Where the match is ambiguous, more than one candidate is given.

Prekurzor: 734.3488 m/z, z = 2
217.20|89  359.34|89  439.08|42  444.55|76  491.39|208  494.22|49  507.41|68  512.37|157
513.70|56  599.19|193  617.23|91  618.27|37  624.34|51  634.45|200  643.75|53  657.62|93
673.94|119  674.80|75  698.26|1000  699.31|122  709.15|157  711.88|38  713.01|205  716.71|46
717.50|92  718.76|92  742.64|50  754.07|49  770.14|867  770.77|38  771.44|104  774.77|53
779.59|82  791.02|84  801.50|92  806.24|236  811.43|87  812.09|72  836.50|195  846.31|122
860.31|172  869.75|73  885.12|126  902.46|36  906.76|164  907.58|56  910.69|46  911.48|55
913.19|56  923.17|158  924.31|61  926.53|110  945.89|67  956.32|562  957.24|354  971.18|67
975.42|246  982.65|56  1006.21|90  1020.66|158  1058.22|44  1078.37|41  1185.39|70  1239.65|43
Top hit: GWGDQLIWTQTY
ID confidence: tentative
Measured neutral mass: 1466.683 Da
What each peak is: y(4)-H2O at 494.22, y(4) at 512.37, y(5) at 698.26, y(5) iso1 at 699.31, b(7) at 770.14, y(6) at 811.43, b(8) at 956.32, b(8) iso1 at 957.24, b(10) at 1185.39

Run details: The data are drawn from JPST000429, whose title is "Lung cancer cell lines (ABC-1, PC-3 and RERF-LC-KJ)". Origin (species): Homo sapiens. Sample details: strain: RERF-LC-KJ; material: cells; health: lung adenocarcinoma. The peptides come from proteins digested with trypsin. Acquisition details: instrument LTQ Orbitrap, fragmentation CID. Expect fragment mass errors of up to 0.5 m/z.